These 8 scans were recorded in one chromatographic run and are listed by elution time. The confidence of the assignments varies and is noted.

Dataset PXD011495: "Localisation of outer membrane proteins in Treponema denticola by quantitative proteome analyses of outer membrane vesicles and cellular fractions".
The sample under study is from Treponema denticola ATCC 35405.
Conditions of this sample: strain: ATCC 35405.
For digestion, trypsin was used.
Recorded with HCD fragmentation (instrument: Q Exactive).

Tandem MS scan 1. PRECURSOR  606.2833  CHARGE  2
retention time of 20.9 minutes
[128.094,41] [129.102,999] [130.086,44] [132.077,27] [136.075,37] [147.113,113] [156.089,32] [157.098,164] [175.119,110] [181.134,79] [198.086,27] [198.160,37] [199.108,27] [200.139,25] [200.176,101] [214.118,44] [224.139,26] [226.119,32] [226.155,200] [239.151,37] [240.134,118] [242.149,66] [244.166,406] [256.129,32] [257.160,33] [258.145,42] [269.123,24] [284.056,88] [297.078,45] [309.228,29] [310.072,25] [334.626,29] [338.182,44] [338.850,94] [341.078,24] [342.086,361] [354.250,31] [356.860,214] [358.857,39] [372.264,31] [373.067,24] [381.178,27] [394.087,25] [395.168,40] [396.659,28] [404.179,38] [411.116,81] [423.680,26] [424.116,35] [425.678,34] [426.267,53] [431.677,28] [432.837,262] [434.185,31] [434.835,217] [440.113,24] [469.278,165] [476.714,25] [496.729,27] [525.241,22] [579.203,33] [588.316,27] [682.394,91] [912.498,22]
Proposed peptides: unassigned
Precursor neutral mass: 1210.552 Da

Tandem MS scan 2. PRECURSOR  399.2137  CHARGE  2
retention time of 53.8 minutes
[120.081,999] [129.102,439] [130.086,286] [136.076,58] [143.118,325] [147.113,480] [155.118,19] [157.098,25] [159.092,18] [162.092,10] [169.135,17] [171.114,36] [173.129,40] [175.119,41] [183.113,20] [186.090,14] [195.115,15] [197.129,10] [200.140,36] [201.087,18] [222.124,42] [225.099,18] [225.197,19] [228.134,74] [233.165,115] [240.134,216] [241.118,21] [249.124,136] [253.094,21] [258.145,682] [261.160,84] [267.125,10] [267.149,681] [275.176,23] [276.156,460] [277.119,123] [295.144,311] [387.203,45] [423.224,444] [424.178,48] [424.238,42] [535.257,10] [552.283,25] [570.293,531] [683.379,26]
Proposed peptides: {"GGIFFEK": "90%"}
PTMs: none
Cleavages seen: 5 of 6
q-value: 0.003
From protein: Flagellar synthesis regulator FleN, putative (TDE_1397, Q73MV9)
Precursor neutral mass: 796.413 Da
What each peak is: y1 at 147.113, y2 at 276.156, y3 at 423.224, y4 at 570.293, y5 at 683.379, b3 at 228.134, y1-18 at 129.102, y1-17 at 130.086, y2-18 at 258.145, y4-18 at 552.283, a3 at 200.140, GI-28 internal at 143.118, GI internal at 171.114, IF-28 internal at 233.165, FE-28 internal at 249.124, IF internal at 261.160, FF-28 internal at 267.149, FE internal at 277.119, FF internal at 295.144, imm F at 120.081

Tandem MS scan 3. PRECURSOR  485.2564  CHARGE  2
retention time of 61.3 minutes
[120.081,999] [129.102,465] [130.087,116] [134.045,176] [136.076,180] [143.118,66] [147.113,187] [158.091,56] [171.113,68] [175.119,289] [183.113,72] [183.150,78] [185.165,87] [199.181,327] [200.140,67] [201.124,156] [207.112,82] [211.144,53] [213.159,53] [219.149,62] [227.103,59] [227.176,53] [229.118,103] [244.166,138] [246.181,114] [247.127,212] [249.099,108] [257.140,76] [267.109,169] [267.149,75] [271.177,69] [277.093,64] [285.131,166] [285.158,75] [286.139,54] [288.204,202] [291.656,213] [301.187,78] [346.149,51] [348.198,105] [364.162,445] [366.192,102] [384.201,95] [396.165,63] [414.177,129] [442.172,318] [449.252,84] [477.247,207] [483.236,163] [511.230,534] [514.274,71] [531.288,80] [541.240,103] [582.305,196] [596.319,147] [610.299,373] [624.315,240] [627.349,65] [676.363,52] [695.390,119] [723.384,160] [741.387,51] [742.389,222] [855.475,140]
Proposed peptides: {"IPEHFVLD": "65%"}
Precursor neutral mass: 968.498 Da
What each peak is: y1 at 134.045, y2 at 247.127, b2 at 211.144, b4 at 477.247, b5 at 624.315, b6 at 723.384, y2-18 at 229.118, a2 at 183.150, a4 at 449.252, a5 at 596.319, a6 at 695.390, PEH-18 internal at 346.149, PEH internal at 364.162, HFV internal at 384.201, EHF-18 internal at 396.165, EHF internal at 414.177, PEHF internal at 511.230, PEHFV internal at 610.299, imm F at 120.081

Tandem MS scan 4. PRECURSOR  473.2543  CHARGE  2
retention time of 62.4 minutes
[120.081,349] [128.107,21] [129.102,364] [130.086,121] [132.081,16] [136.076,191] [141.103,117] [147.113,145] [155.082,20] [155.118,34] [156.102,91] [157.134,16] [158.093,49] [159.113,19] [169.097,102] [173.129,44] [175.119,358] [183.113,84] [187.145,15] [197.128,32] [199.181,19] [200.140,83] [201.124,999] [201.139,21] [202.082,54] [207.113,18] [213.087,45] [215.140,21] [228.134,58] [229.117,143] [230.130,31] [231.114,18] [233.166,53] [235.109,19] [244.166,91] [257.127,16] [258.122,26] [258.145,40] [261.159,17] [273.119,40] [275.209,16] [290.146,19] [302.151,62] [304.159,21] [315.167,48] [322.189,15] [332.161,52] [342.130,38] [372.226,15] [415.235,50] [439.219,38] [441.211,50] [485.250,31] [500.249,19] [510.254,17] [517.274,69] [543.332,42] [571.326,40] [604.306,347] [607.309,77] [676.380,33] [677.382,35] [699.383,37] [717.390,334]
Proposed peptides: {"DILSNLDR": "85%"}
PTMs: none
Cleavages seen: 5 of 7
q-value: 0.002
From protein: YicC family protein (TDE_1086, Q73NR6)
Precursor neutral mass: 944.494 Da
What each peak is: y1 at 175.119, y2 at 290.146, y4 at 517.274, y5 at 604.306, y6 at 717.390, b2 at 229.117, y1-17 at 158.093, y2-17 at 273.119, y4-17 at 500.249, y6-18 at 699.383, a2 at 201.124, NL-28 internal at 200.140, SN internal at 202.082, NL internal at 228.134, LSN internal at 315.167

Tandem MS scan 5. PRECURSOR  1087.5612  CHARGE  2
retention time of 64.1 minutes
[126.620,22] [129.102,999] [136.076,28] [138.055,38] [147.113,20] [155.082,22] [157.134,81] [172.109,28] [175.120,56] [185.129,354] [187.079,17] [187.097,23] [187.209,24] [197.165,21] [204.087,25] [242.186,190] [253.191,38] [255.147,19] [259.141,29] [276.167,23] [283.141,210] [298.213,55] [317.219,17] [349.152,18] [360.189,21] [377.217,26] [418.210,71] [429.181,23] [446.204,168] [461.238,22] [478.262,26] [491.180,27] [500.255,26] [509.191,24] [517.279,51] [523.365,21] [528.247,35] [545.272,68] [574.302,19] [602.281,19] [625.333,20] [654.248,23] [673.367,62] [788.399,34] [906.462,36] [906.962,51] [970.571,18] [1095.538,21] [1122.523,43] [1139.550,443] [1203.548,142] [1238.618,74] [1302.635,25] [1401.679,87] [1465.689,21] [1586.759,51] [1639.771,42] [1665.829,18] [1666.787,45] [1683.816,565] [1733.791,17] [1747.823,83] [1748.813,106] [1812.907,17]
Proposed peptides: no reliable match
Precursor neutral mass: 2173.108 Da

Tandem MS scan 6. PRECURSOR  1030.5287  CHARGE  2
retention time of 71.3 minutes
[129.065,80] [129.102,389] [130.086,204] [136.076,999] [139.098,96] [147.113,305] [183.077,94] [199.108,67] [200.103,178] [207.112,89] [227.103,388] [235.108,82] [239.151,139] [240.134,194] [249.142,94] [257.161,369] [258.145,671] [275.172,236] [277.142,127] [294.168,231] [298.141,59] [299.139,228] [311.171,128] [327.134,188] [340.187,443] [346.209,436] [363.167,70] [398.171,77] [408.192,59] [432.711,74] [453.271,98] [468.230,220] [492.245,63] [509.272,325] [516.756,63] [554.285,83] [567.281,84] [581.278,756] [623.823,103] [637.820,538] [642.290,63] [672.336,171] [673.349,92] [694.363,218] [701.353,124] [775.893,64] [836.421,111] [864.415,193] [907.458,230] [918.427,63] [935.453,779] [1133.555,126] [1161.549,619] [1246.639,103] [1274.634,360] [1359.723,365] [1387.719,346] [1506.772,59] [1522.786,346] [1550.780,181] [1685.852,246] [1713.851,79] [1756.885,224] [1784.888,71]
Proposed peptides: not identified
Precursor neutral mass: 2059.043 Da

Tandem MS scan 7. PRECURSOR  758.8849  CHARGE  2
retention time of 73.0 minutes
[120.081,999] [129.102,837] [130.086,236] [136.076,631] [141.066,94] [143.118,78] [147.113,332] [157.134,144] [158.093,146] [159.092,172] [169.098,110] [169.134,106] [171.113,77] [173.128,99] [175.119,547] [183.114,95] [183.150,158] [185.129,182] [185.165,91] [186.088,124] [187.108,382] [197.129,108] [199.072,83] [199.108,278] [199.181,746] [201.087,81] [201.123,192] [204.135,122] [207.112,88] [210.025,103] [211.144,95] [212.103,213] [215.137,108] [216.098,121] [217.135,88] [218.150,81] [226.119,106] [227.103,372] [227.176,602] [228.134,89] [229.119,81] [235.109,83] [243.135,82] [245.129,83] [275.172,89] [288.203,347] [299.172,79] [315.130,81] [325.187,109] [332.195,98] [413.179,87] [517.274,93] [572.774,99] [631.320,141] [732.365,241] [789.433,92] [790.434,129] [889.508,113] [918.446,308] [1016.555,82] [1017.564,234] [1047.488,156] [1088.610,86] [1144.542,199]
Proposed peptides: no confident match
Precursor neutral mass: 1515.755 Da

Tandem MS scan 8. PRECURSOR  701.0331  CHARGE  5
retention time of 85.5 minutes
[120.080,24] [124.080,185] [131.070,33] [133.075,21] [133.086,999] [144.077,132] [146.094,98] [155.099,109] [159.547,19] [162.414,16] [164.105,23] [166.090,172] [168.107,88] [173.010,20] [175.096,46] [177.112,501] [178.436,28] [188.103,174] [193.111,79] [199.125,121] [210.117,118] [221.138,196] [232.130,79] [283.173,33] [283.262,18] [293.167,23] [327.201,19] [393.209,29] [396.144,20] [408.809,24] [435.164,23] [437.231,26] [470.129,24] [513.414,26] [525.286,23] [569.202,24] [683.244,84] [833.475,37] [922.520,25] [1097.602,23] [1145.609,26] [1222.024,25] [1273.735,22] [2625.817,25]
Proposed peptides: none found
Precursor neutral mass: 3500.129 Da